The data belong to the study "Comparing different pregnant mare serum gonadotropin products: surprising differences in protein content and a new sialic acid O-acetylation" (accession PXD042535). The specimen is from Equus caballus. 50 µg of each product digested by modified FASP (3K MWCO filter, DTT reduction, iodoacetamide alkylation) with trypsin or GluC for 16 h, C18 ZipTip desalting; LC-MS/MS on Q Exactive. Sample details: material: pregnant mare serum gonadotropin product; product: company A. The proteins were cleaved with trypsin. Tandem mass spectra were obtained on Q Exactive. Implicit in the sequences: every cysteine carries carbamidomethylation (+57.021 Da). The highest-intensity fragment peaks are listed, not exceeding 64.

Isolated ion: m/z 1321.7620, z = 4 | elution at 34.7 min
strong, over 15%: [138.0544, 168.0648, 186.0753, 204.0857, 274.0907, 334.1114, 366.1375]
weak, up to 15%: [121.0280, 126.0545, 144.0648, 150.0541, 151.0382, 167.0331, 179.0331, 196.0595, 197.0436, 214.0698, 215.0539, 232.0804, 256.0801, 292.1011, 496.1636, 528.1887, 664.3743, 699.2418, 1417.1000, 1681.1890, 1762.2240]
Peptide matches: no reliable match
Neutral mass: 5283.019 Da